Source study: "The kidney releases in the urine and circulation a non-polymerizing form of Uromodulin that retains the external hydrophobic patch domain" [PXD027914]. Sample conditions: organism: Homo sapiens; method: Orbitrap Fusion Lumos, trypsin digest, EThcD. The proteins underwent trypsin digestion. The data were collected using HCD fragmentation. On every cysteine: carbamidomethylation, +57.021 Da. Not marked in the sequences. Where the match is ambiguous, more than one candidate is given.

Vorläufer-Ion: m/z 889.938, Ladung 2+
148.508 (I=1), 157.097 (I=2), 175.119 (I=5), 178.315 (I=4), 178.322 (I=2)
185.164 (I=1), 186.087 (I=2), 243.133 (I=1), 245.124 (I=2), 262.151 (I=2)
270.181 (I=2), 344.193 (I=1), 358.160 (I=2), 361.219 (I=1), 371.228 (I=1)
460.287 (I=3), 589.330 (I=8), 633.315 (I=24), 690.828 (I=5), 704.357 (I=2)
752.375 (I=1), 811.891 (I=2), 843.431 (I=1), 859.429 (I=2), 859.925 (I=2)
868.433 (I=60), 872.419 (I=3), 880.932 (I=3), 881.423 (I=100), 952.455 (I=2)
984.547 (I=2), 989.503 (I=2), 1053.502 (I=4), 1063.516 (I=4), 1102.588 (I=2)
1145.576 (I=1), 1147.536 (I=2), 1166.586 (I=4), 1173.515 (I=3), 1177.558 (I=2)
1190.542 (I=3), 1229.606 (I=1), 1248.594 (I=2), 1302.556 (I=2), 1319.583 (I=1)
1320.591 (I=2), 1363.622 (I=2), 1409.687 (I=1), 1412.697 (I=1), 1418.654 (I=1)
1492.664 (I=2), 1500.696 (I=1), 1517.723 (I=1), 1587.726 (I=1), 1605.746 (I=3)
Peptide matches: {"(carb)-ILEDANGYRDEVVSR": "60%", "(carb)-IIEDANGYRDEVVSR": "30%"}
These differ only by I and L, which have the same mass.
Measured neutral mass: 1777.861 Da
Assigned peaks for the leading candidate:
b1 157.10
y1 175.12
int(AN) 186.09
int(LE) 243.13
y2-NH3 245.12
y2 262.15
b2 270.18
y3-NH3 344.19
int(LED) 358.16
y3 361.22
a3 371.23
y4 460.29
y5 589.33
y11^2+ 633.32
y12^2+ 690.83
y6 704.36
y14^2+ 811.89
y7-NH3 843.43
prec-H2O^2+ 880.93
prec-NH3^2+ 881.42
y9-NH3 1063.52
b10-NH3 1173.52
y10-NH3 1177.56
b10 1190.54
y11-NH3 1248.59
b11-NH3 1302.56
b11 1319.58
b11 M+1 1320.59
y12-NH3 1363.62
b12 1418.65
y13-NH3 1492.66
b13-NH3 1500.70
b13 1517.72
b14-NH3 1587.73
y14-NH3 1605.75